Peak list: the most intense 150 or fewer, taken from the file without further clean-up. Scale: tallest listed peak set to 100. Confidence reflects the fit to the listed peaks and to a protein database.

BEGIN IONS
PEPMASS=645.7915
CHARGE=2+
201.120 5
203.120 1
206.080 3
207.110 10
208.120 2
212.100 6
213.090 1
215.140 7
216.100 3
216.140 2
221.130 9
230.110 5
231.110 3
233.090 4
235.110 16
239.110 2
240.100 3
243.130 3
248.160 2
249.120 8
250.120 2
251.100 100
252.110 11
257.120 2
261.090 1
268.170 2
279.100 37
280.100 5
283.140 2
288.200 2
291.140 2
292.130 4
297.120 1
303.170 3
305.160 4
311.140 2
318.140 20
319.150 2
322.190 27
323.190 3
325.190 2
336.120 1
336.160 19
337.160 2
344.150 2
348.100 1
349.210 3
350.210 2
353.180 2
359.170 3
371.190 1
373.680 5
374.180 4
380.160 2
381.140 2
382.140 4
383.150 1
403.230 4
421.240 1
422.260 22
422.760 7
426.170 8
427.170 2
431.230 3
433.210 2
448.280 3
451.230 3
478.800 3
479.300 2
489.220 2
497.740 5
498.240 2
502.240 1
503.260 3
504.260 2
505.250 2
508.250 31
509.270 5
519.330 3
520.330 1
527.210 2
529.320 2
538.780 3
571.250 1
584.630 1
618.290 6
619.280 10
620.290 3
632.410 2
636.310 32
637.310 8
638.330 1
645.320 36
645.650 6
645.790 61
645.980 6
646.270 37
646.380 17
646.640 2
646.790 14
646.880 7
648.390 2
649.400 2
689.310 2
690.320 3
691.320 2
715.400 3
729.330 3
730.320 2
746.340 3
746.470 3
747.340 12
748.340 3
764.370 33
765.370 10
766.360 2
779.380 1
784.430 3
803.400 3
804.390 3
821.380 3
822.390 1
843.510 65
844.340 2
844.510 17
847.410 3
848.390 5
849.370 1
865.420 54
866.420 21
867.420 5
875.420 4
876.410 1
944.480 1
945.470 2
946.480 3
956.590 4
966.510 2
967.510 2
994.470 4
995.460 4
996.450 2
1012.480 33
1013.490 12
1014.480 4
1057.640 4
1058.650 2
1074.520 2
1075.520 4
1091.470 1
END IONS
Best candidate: DYFTQQGEFR
Match probability: 0.99
Mods: none
Molecular formula: C58H79N15O19
Theoretical neutral mass: 1289.5677 Da
Intensity explained: 49%
Backbone bonds with an ion: 7 of 9
Protein match: dolichyl-diphosphooligosaccharide--protein glycotransferase (Stt3b, A0ABK0L9F4)
Neutral mass: 1289.568 Da
Stretches of unproven order: D1-Y2, F9-R10
Fragment matches: [(251.100, "a2"), (645.790, "prec^2"), (865.420, "y7"), (279.100, "b2"), (1012.480, "y8"), (764.370, "y6"), (636.310, "y5"), (508.250, "y4"), (322.190, "y2"), (866.420, "y7 13C"), (1013.490, "y8 13C"), (747.340, "y6-17"), (765.370, "y6 13C"), (619.280, "y5-17"), (637.310, "y5 13C"), (426.170, "b3"), (618.290, "y5-18"), (497.740, "y8-18^2"), (867.420, "y7 13C2"), (848.390, "y7-17"), (373.680, "y6-18^2"), (994.470, "y8-18"), (995.460, "y8-17"), (374.180, "y6-18^2 13C"), (305.160, "y2-17"), (748.340, "y6-17 13C"), (451.230, "y3"), (323.190, "y2 13C"), (847.410, "y7-18"), (427.170, "b3 13C"), (311.140, "YF internal"), (433.210, "y7^2"), (498.240, "y8-18^2 13C"), (527.210, "b4"), (261.090, "b2-18")]

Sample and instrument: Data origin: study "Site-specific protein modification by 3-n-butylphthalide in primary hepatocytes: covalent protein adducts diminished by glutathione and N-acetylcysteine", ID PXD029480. The sample originates from Rattus norvegicus. The protease here was trypsin. Which instrument? Q Exactive HF-X.